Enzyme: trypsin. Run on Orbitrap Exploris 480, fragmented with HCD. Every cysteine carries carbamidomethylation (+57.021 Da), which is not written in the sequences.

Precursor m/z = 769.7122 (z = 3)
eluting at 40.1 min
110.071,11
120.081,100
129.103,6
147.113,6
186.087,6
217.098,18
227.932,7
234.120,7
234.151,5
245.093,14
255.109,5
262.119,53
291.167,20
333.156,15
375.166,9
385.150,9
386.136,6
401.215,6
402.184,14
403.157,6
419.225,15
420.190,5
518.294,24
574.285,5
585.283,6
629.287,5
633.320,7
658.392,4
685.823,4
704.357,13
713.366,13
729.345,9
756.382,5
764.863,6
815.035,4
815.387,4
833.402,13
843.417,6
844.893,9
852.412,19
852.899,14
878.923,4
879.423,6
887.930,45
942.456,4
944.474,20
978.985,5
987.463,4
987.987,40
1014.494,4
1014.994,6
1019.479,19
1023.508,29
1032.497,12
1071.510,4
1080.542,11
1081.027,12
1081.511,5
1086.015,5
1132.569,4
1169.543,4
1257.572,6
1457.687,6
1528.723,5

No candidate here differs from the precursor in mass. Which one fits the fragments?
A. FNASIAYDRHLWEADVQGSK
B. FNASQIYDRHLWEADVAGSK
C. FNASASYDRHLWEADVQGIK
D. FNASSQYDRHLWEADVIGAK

A, that is, FNASIAYDRHLWEADVQGSK. How many b and y ions match? 18 for A, 10 for B, 9 for C and 9 for D.

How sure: almost certain, 99%
Ion assignments: 120.081 [imm(F)]; 262.119 [b2+]; 887.930 [y15++]; 987.987 [y17++]; 1023.508 [y18++]; 518.294 [y5+]; 944.474 [y16++]; 291.167 [y3+]; 1019.479 [y9+]; 852.412 [y14++]; 333.156 [b3+]; 419.225 [y4+]; 245.093 [b2-NH3+]; 704.357 [y7+]; 833.402 [y8+]; 713.366 [y12++]; 110.071 [imm(H)]; 633.320 [y6+]; 879.423 [y15-NH3++]; 129.103 [y1-H2O+]; 401.215 [y4-H2O+]; 147.113 [y1+]; 1457.687 [b12-NH3+]; 1014.994 [y18-NH3++]; 186.087 [NA internal]; 978.985 [y17-H2O++]; 420.190 [b4+]; 815.387 [y8-H2O+]; 878.923 [y15-H2O++]; 1132.569 [y10+]; 1014.494 [y18-H2O++]